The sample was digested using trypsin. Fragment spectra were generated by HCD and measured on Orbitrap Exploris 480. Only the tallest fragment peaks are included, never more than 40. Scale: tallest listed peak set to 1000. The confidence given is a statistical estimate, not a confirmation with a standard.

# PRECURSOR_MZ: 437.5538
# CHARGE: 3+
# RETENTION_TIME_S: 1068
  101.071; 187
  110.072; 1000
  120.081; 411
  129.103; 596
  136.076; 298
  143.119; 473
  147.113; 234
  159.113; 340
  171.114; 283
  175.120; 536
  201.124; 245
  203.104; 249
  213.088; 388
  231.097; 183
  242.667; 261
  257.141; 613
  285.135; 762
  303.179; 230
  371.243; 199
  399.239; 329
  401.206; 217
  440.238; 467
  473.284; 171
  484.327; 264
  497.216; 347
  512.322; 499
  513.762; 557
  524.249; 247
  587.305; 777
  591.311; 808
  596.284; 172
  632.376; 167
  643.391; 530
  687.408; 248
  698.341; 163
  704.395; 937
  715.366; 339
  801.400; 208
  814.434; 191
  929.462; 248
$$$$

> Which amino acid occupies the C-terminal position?
It is arginine (R).

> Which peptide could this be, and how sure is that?
HFPDVQFHQR, 0.99

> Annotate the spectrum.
{"Q immonium": 101.07, "H immonium": 110.07, "F immonium": 120.08, "y1": 175.12, "internal-PD": 213.09, "a2": 257.14, "b2": 285.14, "y2": 303.18, "y3": 440.24, "b4": 497.22, "y8^2+": 513.76, "y4": 587.31, "b5": 596.28, "y5-17": 698.34, "y5": 715.37, "y6": 814.43, "y7": 929.46}

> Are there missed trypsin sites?
It has none.

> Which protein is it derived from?
Peptidase, M23/M37 family (DVU_1851, Q72AY9, Nitratidesulfovibrio vulgaris), residues 82 to 91.

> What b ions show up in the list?
b2, b4 and b5.